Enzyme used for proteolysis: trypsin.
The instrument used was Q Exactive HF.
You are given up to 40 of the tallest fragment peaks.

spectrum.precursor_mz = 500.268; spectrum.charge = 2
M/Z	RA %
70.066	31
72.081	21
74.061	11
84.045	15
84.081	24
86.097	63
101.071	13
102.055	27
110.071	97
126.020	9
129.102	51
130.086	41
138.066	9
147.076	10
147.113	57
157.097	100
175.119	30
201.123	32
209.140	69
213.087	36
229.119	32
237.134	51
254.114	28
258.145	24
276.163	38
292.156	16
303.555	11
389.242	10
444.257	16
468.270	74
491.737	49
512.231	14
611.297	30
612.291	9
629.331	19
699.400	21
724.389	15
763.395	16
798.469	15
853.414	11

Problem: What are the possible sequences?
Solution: HVM[+15.9949]QVLEK (prob. 99%)

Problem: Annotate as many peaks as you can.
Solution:
110.071  H immonium
468.270  prec-CH4SO 2+
209.140  a2
86.097  L/I immonium
147.113  y1
129.102  y1-H2O
237.134  b2
130.086  y1-NH3
611.297  b5
102.055  E immonium
258.145  y2-H2O
84.081  K-NH3 immonium
699.400  y6-CH4SO
72.081  V immonium
763.395  y6
724.389  b6
84.045  E-H2O immonium
798.469  y7-CH4SO
512.231  b4
101.071  Q immonium
853.414  b7
389.242  y3

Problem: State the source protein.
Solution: Required for meiotic nuclear division 1 homolog (RMND1, F1MS81), residues 247 to 254.